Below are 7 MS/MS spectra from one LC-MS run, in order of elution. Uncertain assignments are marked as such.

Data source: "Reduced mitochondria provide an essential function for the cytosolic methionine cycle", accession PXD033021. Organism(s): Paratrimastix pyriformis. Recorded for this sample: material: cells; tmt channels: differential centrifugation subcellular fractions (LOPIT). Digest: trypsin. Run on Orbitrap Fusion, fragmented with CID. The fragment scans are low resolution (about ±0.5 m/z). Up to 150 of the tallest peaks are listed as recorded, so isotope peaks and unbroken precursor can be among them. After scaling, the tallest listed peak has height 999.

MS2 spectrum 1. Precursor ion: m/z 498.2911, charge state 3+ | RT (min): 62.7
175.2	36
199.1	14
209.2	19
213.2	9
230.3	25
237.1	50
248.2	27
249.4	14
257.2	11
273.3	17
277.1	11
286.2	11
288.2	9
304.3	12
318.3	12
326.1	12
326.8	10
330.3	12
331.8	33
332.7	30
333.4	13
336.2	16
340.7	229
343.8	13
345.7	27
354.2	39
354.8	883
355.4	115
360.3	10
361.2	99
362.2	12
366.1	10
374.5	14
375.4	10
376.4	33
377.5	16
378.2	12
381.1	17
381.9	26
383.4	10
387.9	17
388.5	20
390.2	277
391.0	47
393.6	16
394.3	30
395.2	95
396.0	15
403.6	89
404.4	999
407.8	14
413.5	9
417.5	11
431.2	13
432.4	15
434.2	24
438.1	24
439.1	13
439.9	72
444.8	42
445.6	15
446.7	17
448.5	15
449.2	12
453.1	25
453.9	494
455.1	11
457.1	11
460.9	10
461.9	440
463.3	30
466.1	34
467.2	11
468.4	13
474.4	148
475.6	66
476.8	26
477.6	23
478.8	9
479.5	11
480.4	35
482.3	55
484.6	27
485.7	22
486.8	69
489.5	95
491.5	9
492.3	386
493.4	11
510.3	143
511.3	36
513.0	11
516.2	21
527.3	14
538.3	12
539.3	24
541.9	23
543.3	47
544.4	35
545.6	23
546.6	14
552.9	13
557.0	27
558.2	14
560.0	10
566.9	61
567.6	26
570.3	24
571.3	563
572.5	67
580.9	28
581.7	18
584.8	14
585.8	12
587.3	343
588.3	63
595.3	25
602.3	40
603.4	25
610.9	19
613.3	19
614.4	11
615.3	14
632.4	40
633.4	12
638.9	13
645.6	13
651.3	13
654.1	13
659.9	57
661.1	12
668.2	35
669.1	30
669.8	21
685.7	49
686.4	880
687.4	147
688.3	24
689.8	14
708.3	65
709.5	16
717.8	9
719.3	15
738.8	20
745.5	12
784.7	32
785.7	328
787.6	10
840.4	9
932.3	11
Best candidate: (+229.16)-FGHHVVIIGQ(+0.98)R [98%]
Molecular formula: C66[13C]4H110N19[15N]O16 | Protein: 40S ribosomal protein S7 (PAPYR_4824, A0ABQ8UJ93) | Observed mass: 1491.851 Da | Residues whose order the peaks leave open: F1-G2, G9-Q10
Fragment assignments:
| m/z | ion |
|---|---|
| 175.2 | y1 +R |
| 361.2 | y3 +GQ(+0.98) |
| 474.4 | y4 +I |
| 587.3 | y5 +I |
| 686.4 | y6 +V |
| 785.7 | y7 +V |
| 461.9 | y8(2+) +H |
| 434.2 | b2 +(+229.16)-FG |
| 571.3 | b3 +H |
| 708.3 | b4 +H |
| 354.8 | b4(2+) |
| 404.4 | b5(2+) +V |
| 453.9 | b6(2+) +V |
| 510.3 | b7(2+) +I |
| 340.7 | b7(3+) |
| 566.9 | b8(2+) +I |
| 659.9 | b10(2+) +GQ(+0.98) |
| 395.2 | b5-H2O(2+) |
| 543.3 | a3 |
| 492.3 | parent-H2O(3+) |
| 362.2 | y3 isotope |
| 572.5 | b3 isotope |
| 588.3 | y5 isotope |
| 687.4 | y6 isotope |
| 709.5 | b4 isotope |

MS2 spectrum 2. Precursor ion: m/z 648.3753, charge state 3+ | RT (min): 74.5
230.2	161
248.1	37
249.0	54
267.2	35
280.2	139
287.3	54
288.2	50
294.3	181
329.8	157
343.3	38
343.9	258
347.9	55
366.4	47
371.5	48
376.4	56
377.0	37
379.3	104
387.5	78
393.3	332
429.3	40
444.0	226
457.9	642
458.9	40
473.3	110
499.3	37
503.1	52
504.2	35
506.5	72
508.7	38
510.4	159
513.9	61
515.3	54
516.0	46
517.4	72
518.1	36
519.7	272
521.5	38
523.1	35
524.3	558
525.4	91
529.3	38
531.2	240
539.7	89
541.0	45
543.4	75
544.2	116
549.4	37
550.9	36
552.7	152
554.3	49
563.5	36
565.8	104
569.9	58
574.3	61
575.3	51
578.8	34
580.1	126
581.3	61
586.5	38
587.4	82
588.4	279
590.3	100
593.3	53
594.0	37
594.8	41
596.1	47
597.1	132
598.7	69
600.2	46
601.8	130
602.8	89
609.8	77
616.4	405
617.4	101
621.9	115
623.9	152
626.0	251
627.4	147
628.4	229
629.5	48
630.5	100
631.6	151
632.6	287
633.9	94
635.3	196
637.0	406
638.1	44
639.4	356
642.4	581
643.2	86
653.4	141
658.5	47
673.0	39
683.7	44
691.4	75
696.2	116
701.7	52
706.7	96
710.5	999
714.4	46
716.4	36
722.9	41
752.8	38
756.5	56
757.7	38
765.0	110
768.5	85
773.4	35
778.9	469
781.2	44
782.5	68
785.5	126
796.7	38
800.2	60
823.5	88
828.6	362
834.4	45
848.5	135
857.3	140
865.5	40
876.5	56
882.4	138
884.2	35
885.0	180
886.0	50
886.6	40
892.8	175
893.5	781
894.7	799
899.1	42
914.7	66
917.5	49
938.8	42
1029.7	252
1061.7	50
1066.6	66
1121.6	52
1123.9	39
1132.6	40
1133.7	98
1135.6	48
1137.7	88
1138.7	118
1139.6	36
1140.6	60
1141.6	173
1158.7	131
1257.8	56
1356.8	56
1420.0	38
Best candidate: (+229.16)-K(+229.16)VVEFNDEHVLR [99%]
Molecular formula: C82[13C]8H145N21[15N]2O24 | Protein: 40S ribosomal protein S6 (PAPYR_10162, A0ABQ8UC79) | Observed mass: 1942.104 Da | Residues whose order the peaks leave open: none
Fragment assignments:
| m/z | ion |
|---|---|
| 524.3 | y4 |
| 653.4 | y5 +E |
| 882.4 | y7 +ND |
| 1029.7 | y8 +F |
| 515.3 | y8(2+) |
| 1158.7 | y9 +E |
| 1356.8 | y11 +VV |
| 587.4 | b1 +(+229.16)-K(+229.16) |
| 294.3 | b1(2+) |
| 785.5 | b3 +VV |
| 393.3 | b3(2+) |
| 914.7 | b4 +E |
| 457.9 | b4(2+) |
| 1061.7 | b5 +F |
| 588.4 | b6(2+) +N |
| 710.5 | b8(2+) +DE |
| 778.9 | b9(2+) +H |
| 828.6 | b10(2+) +V |
| 885.0 | b11(2+) +L |
| 637.0 | b7-H2O(2+) |
| 658.5 | a2 |
| 343.9 | b2(2+) or y8(3+) |
| 580.1 | y9(2+) or b6-NH3(2+) |
| 768.5 | y6 or b3-NH3 |
| 642.4 | parent-H2O(3+) |
| 525.4 | y4 isotope |

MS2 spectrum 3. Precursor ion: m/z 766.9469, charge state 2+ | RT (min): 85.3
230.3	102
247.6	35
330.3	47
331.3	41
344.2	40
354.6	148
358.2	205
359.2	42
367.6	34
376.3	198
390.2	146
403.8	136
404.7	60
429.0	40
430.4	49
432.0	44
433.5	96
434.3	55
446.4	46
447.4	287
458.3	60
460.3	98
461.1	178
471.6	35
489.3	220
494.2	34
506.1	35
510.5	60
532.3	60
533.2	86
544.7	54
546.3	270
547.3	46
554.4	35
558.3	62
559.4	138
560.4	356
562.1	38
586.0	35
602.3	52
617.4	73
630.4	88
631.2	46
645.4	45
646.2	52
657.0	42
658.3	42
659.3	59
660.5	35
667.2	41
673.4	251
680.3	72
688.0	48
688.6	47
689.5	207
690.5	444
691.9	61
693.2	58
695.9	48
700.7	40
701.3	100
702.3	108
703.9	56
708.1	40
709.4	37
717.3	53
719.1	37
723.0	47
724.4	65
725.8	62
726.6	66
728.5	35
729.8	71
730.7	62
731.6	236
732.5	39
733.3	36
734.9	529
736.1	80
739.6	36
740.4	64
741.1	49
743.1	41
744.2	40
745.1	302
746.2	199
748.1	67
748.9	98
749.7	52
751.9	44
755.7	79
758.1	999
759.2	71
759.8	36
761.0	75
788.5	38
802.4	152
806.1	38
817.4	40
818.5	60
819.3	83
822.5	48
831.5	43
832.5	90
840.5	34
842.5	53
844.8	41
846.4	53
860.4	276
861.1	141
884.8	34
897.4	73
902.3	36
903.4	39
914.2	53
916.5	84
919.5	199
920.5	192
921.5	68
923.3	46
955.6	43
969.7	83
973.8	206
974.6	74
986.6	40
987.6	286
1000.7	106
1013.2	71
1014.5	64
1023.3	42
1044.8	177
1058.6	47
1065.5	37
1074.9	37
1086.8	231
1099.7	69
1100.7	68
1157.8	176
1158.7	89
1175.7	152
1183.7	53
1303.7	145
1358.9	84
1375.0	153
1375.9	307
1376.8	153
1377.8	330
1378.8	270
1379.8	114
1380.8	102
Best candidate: (+229.16)-QMAIQ(+0.98)NAVAK(+229.16) [99%]
Molecular formula: C61[13C]8H119N15[15N]2O19S | Protein: DUF541 domain-containing protein (PAPYR_2589, A0ABQ8UTR7) | Observed mass: 1531.879 Da | Residues whose order the peaks leave open: none
Fragment assignments:
| m/z | ion |
|---|---|
| 376.3 | y1 +K(+229.16) |
| 447.4 | y2 +A |
| 546.3 | y3 +V |
| 617.4 | y4 +A |
| 731.6 | y5 +N |
| 860.4 | y6 +Q(+0.98) |
| 973.8 | y7 +I |
| 1044.8 | y8 +A |
| 1175.7 | y9 +M |
| 358.2 | b1 +(+229.16)-Q |
| 489.3 | b2 +M |
| 560.4 | b3 +A |
| 673.4 | b4 +I |
| 802.4 | b5 +Q(+0.98) |
| 916.5 | b6 +N |
| 987.6 | b7 +A |
| 1086.8 | b8 +V |
| 1157.8 | b9 +A |
| 969.7 | b7-H2O |
| 330.3 | a1 |
| 461.1 | a2 |
| 645.4 | a4 |
| 758.1 | parent-H2O(2+) |
| 359.2 | b1 isotope |
| 547.3 | y3 isotope |
| 732.5 | y5 isotope |
| 974.6 | y7 isotope |
| 1158.7 | b9 isotope |

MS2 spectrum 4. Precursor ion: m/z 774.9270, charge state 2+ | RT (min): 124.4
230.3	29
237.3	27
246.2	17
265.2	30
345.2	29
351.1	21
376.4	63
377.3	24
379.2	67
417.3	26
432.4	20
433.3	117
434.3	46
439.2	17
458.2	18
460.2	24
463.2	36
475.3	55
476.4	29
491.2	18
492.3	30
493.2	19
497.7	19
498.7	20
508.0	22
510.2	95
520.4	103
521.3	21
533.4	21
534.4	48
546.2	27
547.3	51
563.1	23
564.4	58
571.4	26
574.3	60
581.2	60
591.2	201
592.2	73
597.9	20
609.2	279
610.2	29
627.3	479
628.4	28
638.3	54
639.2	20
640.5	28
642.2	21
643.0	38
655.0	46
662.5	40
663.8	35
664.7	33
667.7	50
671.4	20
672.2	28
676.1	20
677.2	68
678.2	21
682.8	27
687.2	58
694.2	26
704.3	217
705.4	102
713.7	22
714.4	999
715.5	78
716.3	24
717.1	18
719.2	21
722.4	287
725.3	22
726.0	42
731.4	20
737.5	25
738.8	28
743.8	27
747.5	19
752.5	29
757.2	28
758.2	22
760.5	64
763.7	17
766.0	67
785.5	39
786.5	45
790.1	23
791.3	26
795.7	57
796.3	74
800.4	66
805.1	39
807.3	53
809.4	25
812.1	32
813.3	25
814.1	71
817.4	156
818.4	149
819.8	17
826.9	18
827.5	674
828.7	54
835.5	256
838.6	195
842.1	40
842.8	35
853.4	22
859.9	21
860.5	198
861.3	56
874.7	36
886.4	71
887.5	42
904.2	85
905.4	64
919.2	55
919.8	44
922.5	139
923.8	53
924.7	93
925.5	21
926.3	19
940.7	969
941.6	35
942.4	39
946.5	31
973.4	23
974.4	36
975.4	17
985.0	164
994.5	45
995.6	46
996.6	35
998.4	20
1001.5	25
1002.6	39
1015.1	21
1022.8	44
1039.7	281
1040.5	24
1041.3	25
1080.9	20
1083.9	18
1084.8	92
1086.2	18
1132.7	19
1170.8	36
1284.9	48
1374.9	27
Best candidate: TYNMVIISPILER [99%]
Molecular formula: C70H117N17O20S | Protein: Beta-alanine synthase (PAPYR_7641, A0ABQ8UCJ0) | Observed mass: 1547.839 Da | Residues whose order the peaks leave open: T1-Y2, P9-I10, L11-R13
Fragment assignments:
| m/z | ion |
|---|---|
| 417.3 | y3 +LER |
| 627.3 | y5 +PI |
| 714.4 | y6 +S |
| 827.5 | y7 +I |
| 940.7 | y8 +I |
| 1039.7 | y9 +V |
| 520.4 | y9(2+) |
| 1170.8 | y10 +M |
| 265.2 | b2 +TY |
| 379.2 | b3 +N |
| 510.2 | b4 +M |
| 609.2 | b5 +V |
| 722.4 | b6 +I |
| 835.5 | b7 +I |
| 922.5 | b8 +S |
| 1132.7 | b10 +PI |
| 492.3 | b4-H2O |
| 591.2 | b5-H2O |
| 704.3 | b6-H2O |
| 817.4 | b7-H2O |
| 1001.5 | b9-H2O |
| 1002.6 | b9-NH3 |
| 610.2 | b5 isotope |
| 628.4 | y5 isotope |
| 715.5 | y6 isotope |
| 828.7 | y7 isotope |
| 941.6 | y8 isotope |
| 1040.5 | y9 isotope |

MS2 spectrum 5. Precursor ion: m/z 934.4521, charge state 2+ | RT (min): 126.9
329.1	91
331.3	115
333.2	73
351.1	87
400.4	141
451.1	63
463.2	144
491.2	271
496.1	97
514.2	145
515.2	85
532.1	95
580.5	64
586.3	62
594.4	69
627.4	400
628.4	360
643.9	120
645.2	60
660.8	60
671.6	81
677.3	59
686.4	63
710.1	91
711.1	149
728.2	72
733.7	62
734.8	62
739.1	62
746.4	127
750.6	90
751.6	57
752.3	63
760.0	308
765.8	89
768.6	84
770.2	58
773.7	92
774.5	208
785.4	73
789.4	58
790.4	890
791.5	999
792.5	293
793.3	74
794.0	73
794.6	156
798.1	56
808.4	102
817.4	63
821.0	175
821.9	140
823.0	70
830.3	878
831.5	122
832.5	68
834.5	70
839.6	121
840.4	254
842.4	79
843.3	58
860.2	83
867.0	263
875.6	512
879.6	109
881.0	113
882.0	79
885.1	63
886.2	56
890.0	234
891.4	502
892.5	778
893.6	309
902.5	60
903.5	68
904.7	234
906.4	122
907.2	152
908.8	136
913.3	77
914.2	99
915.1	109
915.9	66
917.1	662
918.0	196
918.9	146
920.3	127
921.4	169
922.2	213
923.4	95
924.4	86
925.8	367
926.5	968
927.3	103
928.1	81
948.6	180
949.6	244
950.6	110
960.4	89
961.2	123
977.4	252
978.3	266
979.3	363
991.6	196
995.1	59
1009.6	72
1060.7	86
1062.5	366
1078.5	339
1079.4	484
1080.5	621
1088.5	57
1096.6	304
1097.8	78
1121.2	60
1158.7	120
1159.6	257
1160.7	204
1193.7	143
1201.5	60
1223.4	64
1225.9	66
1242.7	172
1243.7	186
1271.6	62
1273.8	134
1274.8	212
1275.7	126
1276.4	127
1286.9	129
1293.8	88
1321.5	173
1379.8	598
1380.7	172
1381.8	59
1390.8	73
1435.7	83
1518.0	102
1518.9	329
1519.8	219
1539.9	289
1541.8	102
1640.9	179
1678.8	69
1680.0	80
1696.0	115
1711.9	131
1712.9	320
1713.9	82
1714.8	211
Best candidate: (+229.16)-VANLYTGPLDDEC(+57.02)AT [90%]
Molecular formula: C77[13C]4H127N18[15N]O29S | Observed mass: 1866.890 Da | Residues whose order the peaks leave open: P8-L9, D11-E12, C13-T15
Fragment assignments:
| m/z | ion |
|---|---|
| 351.1 | y3 +C(+57.02)AT |
| 710.1 | y6 +DDE |
| 920.3 | y8 +PL |
| 977.4 | y9 +G |
| 1078.5 | y10 +T |
| 1539.9 | y14 |
| 329.1 | b1 +(+229.16)-V |
| 400.4 | b2 +A |
| 514.2 | b3 +N |
| 627.4 | b4 +L |
| 790.4 | b5 +Y |
| 891.4 | b6 +T |
| 948.6 | b7 +G |
| 1158.7 | b9 +PL |
| 1273.8 | b10 +D |
| 1518.0 | b12 +DE |
| 333.2 | y3-H2O |
| 1223.4 | y11-H2O |
| 925.8 | parent-H2O(2+) |

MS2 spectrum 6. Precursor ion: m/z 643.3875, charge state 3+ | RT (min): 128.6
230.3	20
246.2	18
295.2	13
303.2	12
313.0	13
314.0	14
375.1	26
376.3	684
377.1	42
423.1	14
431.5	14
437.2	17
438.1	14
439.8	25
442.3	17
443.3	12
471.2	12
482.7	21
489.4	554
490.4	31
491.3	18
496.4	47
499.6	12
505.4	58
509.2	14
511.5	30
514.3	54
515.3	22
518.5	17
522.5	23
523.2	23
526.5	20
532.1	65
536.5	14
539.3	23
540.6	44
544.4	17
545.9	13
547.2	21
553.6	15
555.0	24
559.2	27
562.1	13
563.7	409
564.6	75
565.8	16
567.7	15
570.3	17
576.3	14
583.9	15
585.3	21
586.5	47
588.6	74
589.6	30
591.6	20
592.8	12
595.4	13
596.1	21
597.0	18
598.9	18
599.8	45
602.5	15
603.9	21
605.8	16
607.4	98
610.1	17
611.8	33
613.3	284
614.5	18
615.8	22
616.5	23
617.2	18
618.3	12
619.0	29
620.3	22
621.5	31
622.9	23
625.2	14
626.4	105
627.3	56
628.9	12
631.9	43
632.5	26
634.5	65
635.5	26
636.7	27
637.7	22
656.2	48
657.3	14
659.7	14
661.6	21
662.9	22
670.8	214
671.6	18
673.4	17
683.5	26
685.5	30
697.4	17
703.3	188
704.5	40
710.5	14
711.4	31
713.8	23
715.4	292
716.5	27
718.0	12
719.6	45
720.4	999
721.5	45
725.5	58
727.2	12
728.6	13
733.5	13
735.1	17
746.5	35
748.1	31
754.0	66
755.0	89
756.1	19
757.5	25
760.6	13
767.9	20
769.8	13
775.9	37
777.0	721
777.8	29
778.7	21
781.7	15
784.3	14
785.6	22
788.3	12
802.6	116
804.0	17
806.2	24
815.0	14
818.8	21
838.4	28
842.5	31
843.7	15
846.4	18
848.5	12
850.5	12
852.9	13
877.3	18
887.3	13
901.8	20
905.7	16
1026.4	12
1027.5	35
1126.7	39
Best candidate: (+229.16)-GSVLEPSQVVDVLK(+229.16) [99%]
Molecular formula: C81[13C]8H152N18[15N]2O26 | Observed mass: 1927.141 Da | Residues whose order the peaks leave open: G1-L4, P6-Q8
Fragment assignments:
| m/z | ion |
|---|---|
| 376.3 | y1 +K(+229.16) |
| 489.4 | y2 +L |
| 588.6 | y3 +V |
| 703.3 | y4 +D |
| 802.6 | y5 +V |
| 607.4 | y9(2+) |
| 586.5 | b4 |
| 715.4 | b5 +E |
| 1027.5 | b8 +PSQ |
| 1126.7 | b9 +V |
| 563.7 | b9(2+) |
| 613.3 | b10(2+) +V |
| 670.8 | b11(2+) +D |
| 720.4 | b12(2+) +V |
| 777.0 | b13(2+) +L |
| 490.4 | y2 isotope |
| 589.6 | y3 isotope |
| 716.5 | b5 isotope |

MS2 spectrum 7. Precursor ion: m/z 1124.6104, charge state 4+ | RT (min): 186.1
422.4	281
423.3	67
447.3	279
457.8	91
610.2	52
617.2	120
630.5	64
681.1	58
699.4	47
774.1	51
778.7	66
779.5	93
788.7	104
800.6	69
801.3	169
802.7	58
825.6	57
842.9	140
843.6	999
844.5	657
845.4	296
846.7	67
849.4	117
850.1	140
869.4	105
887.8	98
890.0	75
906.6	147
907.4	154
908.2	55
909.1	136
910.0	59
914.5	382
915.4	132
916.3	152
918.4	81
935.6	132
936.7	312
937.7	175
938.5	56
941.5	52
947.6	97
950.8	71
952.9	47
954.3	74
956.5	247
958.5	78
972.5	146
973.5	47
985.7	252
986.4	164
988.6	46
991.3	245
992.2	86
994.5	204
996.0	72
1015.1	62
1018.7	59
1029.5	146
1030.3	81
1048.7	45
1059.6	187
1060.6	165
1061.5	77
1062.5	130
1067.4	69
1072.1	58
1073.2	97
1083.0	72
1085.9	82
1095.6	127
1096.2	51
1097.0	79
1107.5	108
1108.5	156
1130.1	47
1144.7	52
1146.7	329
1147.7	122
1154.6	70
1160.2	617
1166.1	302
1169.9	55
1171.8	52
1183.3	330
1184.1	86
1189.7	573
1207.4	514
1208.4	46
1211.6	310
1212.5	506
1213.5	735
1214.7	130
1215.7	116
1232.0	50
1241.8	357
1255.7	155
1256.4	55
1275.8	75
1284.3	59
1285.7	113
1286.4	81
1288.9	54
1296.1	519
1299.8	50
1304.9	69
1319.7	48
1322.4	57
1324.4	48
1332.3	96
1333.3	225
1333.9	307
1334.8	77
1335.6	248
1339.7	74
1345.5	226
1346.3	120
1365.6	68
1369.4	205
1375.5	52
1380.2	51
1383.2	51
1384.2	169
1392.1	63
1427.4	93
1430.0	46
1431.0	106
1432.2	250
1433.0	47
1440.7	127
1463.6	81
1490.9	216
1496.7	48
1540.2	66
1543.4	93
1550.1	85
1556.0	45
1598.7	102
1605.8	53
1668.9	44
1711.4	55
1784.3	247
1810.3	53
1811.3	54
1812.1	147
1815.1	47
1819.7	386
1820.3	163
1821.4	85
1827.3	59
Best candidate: (+229.16)-TNVLMGTLSPAQLAAITSYQM(+15.99)SVGTLTDVTQAAAPEAVAK(+229.16) at M+1 [75%]; alternatively (+229.16)-TN(+0.98)VLMGTLSPAQLAAITSYQM(+15.99)SVGTLTDVTQAAAPEAVAK(+229.16) [10%]
Protein: COMPASS component SPP1 (PAPYR_6242, A0ABQ8UI68) | Observed mass: 4494.412 Da (M+1 peak)
Fragment assignments under the best match:
| m/z | ion |
|---|---|
| 447.3 | y2 +AK(+229.16) |
| 843.6 | y6 |
| 422.4 | y6(2+) |
| 914.5 | y7 +A |
| 457.8 | y7(2+) |
| 985.7 | y8 +A |
| 1285.7 | y11 +TQA |
| 1815.1 | y16 |
| 936.7 | y17(2+) +G |
| 1059.6 | b8 |
| 1146.7 | b9 +S |
| 825.6 | y6-H2O |
| 844.5 | y6 isotope |
| 915.4 | y7 isotope |
| 1147.7 | b9 isotope |